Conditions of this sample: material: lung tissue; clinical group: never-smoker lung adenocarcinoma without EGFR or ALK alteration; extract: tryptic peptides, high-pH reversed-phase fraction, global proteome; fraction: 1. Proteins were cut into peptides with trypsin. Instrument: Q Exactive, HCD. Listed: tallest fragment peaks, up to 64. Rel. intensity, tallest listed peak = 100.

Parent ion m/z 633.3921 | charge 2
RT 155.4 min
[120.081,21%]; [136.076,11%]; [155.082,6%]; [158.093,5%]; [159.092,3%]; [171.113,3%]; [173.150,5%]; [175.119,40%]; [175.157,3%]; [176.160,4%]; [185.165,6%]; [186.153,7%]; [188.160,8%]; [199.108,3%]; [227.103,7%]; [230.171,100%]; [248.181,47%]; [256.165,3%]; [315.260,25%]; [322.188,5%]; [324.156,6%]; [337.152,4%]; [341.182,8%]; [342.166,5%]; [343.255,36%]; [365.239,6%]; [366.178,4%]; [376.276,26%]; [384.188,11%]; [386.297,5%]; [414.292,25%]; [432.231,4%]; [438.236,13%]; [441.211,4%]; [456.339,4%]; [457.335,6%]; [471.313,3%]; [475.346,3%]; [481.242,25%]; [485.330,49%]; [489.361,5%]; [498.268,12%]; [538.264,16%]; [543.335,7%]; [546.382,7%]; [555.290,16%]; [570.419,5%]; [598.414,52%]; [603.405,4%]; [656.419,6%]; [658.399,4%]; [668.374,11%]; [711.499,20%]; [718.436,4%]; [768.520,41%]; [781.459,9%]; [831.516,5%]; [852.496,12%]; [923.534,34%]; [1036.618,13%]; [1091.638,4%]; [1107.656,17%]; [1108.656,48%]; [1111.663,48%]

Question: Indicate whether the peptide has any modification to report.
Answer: Yes, modified as follows: a TMT 6/10/11-plex tag on the N-terminus.

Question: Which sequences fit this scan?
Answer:
- (tmt)-LAALLGPPER (99%)

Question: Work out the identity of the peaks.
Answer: internal GP at 155.082, y1-NH3 at 158.093, internal LG at 171.113, y1 at 175.119, internal PE-CO at 199.108, internal PE at 227.103, whole tag at 230.171, internal AAL at 256.165, a1 at 315.260, internal PPE at 324.156, b1 at 343.255, y3-NH3 at 384.188, a2 at 386.297, b2 at 414.292, a3 at 457.335, y4-NH3 at 481.242, b3 at 485.330, y4 at 498.268, y5-NH3 at 538.264, y5 at 555.290, a4 at 570.419, b4 at 598.414, y6 at 668.374, b5 at 711.499, b6 at 768.520, y7 at 781.459, y8 at 852.496, y9 at 923.534